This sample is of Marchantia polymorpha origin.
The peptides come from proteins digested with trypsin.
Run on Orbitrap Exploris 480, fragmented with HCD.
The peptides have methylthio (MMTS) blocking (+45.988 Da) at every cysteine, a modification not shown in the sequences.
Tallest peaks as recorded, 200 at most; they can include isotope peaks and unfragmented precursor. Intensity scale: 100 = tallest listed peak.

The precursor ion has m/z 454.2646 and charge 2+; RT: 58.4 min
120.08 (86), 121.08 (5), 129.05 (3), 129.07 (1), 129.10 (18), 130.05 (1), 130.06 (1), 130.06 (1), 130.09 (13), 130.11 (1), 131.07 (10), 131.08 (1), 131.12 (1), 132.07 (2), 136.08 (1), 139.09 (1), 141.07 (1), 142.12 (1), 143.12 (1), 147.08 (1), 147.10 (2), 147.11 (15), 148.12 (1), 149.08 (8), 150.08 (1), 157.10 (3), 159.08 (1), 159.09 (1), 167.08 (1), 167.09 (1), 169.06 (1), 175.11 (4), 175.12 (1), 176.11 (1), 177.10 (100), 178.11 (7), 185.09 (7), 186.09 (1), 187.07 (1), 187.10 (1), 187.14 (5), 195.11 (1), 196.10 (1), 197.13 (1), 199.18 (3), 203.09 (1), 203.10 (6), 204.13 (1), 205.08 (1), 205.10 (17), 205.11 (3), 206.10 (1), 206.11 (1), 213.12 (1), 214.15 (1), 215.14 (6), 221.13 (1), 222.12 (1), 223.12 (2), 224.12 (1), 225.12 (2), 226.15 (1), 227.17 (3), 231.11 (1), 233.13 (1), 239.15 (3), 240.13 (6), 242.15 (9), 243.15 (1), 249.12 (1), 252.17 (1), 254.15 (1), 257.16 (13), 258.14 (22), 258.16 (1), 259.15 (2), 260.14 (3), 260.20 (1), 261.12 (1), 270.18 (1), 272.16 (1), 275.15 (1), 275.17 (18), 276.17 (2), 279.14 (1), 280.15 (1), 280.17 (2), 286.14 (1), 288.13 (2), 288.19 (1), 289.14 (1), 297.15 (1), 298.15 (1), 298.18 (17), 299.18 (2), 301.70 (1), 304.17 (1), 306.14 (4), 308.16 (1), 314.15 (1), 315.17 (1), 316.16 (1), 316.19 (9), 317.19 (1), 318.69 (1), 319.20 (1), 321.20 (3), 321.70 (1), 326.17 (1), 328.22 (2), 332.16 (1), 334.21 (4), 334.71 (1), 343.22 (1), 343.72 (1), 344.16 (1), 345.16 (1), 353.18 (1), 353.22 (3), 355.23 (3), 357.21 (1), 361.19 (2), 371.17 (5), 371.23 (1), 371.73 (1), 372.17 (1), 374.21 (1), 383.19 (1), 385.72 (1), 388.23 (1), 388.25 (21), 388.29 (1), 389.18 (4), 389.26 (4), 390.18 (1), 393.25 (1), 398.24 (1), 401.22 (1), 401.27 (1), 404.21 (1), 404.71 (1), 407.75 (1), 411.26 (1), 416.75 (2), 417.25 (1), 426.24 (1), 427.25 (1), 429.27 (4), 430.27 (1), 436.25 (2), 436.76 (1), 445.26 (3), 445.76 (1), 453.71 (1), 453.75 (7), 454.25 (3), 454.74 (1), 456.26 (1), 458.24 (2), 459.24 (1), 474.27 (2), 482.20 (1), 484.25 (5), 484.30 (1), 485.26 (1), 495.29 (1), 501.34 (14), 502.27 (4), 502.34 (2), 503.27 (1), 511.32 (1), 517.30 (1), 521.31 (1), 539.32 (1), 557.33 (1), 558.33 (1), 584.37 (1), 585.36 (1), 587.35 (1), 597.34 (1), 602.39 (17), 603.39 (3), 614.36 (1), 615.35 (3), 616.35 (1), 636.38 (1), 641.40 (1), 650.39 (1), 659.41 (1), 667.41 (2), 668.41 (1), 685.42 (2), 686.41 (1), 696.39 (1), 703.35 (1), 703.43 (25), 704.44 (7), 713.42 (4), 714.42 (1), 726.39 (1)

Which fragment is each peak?
147.11 = y(1) +K | 275.17 = y(2) +Q | 388.25 = y(3) +I | 501.34 = y(4) +I | 602.39 = y(5) +T | 301.70 = y(5)^2+ | 703.43 = y(6) +T | 205.10 = b(2) +GF | 306.14 = b(3) +T | 129.10 = y(1)-H2O | 130.09 = y(1)-NH3 | 257.16 = y(2)-H2O | 258.14 = y(2)-NH3 | 371.23 = y(3)-NH3 | 584.37 = y(5)-H2O | 585.36 = y(5)-NH3 | 685.42 = y(6)-H2O | 686.41 = y(6)-NH3 | 343.22 = y(6)-H2O^2+ | 416.75 = y(7)-H2O^2+ | 288.13 = b(3)-H2O | 389.18 = b(4)-H2O | 502.27 = b(5)-H2O | 615.35 = b(6)-H2O | 177.10 = a(2) | 445.26 = precursor-H2O^2+ | 175.11 = int(TT-CO) | 185.09 = int(TT-H2O) | 187.14 = int(TI-CO) | 197.13 = int(TI-H2O) | 199.18 = int(II-CO) | 203.10 = int(TT) | 214.15 = int(IQ-CO) | 215.14 = int(TI) | 221.13 = int(FT-CO) | 227.17 = int(II) | 231.11 = int(FT-H2O) | 242.15 = int(IQ) | 249.12 = int(FT) | 298.18 = int(TTI-H2O) | 316.19 = int(TTI) | 328.22 = int(TII) | 355.23 = int(IIQ) | 429.27 = int(TTII) | 120.08 = immonium F | 121.08 = immonium F isotope | 148.12 = y(1) isotope | 178.11 = a(2) isotope | 206.10 = b(2) isotope | 243.15 = int(IQ) isotope | 258.16 = y(2)-H2O isotope | 259.15 = y(2)-NH3 isotope | 276.17 = y(2) isotope | 289.14 = b(3)-H2O isotope | 299.18 = int(TTI-H2O) isotope | 317.19 = int(TTI) isotope | 343.72 = y(6)-H2O^2+ isotope | 389.26 = y(3) isotope | 390.18 = b(4)-H2O isotope | 417.25 = y(7)-H2O^2+ isotope | 430.27 = int(TTII) isotope | 445.76 = precursor-H2O^2+ isotope | 502.34 = y(4) isotope | 503.27 = b(5)-H2O isotope | 603.39 = y(5) isotope | 616.35 = b(6)-H2O isotope | 704.44 = y(6) isotope

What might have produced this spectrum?
GFTTIIQK [99%]

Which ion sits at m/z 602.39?
That's y(5) at m/z 602.39, in other words the last 5 residues (TIIQK), charge 1+.

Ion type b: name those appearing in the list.
b2 and b3.

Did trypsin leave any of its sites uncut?
There are none.